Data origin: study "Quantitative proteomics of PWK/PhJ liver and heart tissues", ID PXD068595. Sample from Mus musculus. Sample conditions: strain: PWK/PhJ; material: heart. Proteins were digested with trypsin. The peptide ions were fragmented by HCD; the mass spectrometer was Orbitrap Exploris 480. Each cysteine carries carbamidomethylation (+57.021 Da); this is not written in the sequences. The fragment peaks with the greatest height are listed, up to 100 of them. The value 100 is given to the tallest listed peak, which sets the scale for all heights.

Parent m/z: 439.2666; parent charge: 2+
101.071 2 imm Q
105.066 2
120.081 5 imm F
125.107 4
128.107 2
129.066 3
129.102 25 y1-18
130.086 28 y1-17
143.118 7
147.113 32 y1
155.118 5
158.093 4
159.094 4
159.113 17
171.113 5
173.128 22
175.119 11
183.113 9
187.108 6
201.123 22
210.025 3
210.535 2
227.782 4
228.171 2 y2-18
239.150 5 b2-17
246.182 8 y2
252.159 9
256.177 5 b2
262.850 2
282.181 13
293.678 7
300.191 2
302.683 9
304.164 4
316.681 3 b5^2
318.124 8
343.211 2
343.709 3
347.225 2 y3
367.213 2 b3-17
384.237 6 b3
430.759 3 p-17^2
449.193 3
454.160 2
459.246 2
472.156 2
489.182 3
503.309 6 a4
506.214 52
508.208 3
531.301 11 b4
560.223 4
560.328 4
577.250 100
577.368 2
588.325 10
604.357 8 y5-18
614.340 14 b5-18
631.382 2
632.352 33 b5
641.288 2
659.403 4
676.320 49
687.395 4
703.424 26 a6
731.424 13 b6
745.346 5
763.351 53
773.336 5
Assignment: VRQFTVK [98%]
Modified residues: none | Theoretical neutral mass: 876.5181 Da | Mass error: +0.6 ppm | Explained intensity: 32% | Cleavages seen: 5 of 6 | Protein match: Titin (Ttn, A2ASS6) | Residues: 16847-16853 | Taxon: Mus musculus | Observed mass: 876.519 Da | Order taken from the database: V1-R2